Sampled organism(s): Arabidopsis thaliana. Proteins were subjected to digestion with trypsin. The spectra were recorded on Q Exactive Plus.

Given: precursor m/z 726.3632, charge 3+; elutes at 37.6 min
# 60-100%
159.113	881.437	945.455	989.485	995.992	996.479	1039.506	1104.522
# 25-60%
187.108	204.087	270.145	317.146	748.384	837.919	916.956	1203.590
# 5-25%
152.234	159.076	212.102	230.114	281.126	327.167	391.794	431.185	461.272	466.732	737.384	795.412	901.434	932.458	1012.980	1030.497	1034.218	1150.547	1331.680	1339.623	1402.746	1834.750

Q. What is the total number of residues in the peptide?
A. Residue count: 23.

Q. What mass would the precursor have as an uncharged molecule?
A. 2176.068 Da [(m/z − 1.00728) × 3].

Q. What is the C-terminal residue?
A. Lysine, symbol K.

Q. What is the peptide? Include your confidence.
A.
1. VSTGASSNAAKVDGPSSAEGKEK - 99%

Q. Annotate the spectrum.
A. 159.076 TG internal, 159.113 a2+, 187.108 b2+, 212.102 TGA-H2O internal, 230.114 TGA internal, 270.145 b3-H2O+, 317.146 STGA internal, 327.167 b4-H2O+, 461.272 y4+, 466.732 y9++, 737.384 y15++, 748.384 y7+, 837.919 y17++, 881.437 y18++, 916.956 y19++, 932.458 y9+, 945.455 y20++, 989.485 y10+, 995.992 y21++, 1030.497 y22-H2O++, 1039.506 y22++, 1104.522 y11+, 1203.590 y12+, 1331.680 y13+

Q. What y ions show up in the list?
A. y4, y7, y9, y10, y11, y12, y13, y15, y17, y18, y19, y20, y21 and y22.